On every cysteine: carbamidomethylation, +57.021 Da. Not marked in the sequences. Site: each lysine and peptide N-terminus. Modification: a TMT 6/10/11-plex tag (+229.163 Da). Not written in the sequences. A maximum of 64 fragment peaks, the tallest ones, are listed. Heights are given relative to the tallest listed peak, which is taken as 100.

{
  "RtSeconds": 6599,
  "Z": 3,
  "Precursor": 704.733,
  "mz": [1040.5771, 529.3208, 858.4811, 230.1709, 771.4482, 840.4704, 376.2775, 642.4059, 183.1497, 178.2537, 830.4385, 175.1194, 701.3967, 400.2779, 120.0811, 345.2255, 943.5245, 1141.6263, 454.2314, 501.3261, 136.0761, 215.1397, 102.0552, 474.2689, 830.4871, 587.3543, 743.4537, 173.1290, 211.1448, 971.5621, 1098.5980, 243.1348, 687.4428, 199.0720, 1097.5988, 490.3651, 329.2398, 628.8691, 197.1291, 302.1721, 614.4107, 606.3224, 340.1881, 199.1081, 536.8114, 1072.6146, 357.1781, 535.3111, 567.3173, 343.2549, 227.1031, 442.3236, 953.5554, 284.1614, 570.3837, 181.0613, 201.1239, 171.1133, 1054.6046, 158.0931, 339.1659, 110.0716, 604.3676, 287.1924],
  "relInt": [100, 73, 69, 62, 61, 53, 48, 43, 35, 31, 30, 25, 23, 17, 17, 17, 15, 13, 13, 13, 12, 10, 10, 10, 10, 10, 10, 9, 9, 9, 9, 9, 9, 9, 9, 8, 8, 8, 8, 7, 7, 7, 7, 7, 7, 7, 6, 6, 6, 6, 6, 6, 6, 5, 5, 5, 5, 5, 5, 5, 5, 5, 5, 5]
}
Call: GLELESITPIENIEAVR (confidence 0.99)
Chemical formula: C90[13C]4H159N22[15N]O31; Calculated monoisotopic mass: 2111.1677 Da; Explained intensity: 79%; Backbone bonds with an ion: 15 of 16; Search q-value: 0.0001; Protein: Uncharacterized protein (Dhaf_0983, B8FYF6); Residues: 152-168; Neutral mass: 2111.177 Da
Labelled peaks: 102.0552 = imm E, 158.0931 = y1-17, 171.1133 = internal AV, 173.1290 = internal SI-28, 175.1194 = y1, 183.1497 = internal PI-28, 197.1291 = internal IT-18, 199.1081 = internal TP, 201.1239 = internal SI, 211.1448 = internal PI, 215.1397 = internal IT, 230.1709 = intact tag, 243.1348 = internal LE, 284.1614 = internal SIT-18, 287.1924 = b1, 302.1721 = internal SIT, 339.1659 = internal IEN-18, 340.1881 = internal PIE, 345.2255 = y3, 357.1781 = internal IEN, 400.2779 = b2, 454.2314 = internal PIEN, 474.2689 = y4, 501.3261 = a3, 529.3208 = b3, 567.3173 = internal PIENI, 587.3543 = y5, 614.4107 = a4, 642.4059 = b4, 701.3967 = y6, 743.4537 = a5, 771.4482 = b5, 830.4385 = y7, 830.4871 = a6, 840.4704 = b6-18, 858.4811 = b6, 943.5245 = y8, 953.5554 = b7-18, 971.5621 = b7, 1040.5771 = y9, 1054.6046 = b8-18, 1072.6146 = b8, 1141.6263 = y10

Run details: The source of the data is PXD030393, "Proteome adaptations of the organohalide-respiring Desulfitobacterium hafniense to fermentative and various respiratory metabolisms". Derived from Desulfitobacterium hafniense DCB-2. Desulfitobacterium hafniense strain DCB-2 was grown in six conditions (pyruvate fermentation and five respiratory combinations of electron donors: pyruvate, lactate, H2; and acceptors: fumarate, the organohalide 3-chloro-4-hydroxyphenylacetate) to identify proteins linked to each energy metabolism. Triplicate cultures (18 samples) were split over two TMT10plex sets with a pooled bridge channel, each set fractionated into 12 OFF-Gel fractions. Experimental condition: strain: DCB-2; material: cells; extract: OFF-Gel peptide fraction; fraction: 01. The digest was prepared with trypsin. MS instrument: Orbitrap Fusion Lumos | fragmentation: HCD.